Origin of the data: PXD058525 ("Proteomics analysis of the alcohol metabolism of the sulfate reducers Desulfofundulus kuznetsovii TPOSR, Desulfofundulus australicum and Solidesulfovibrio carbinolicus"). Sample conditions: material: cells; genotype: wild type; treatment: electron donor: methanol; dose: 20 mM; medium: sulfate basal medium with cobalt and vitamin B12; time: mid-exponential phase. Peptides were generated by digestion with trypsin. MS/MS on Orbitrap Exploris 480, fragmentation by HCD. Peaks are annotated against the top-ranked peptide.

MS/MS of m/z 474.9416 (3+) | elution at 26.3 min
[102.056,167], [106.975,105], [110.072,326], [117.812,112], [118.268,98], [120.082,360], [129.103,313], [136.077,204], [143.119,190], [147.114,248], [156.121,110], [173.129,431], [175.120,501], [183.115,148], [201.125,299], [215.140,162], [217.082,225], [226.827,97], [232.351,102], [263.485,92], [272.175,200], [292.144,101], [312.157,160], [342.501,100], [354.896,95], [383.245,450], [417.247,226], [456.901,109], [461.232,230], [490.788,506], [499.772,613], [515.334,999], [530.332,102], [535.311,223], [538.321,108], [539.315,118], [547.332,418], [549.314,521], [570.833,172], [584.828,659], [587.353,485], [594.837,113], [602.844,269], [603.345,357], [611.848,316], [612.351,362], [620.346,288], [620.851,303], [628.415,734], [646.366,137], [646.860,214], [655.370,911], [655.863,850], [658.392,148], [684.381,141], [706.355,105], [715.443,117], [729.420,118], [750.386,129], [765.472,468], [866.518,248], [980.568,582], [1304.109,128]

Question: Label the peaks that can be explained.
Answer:
y(1) 175.12
y(5) 515.33
y(6) 628.42
y(7) 765.47
y(7)²⁺ 383.25
y(8) 866.52
y(9) 980.57
y(9)²⁺ 490.79
y(10)²⁺ 547.33
y(11)²⁺ 611.85
y(12)²⁺ 655.37
b(2) 201.13
y(10)-H2O²⁺ 538.32
y(11)-H2O²⁺ 602.84
y(11)-NH3²⁺ 603.35
y(12)-H2O²⁺ 646.37
y(12)-NH3²⁺ 646.86
b(2)-H2O 183.12
b(3)-H2O 312.16
a(2) 173.13
int(SE) 217.08
imm(E) 102.06
imm(H) 110.07
y(11)²⁺ 13C 612.35

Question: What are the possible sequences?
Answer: LSEINTHLGALVR
ID confidence: near certain, 99%
Lower-ranked matches: none

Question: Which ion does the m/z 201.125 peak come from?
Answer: m/z 201.125 is identified as b(2), representing the first 2 residues (LS), charge 1+.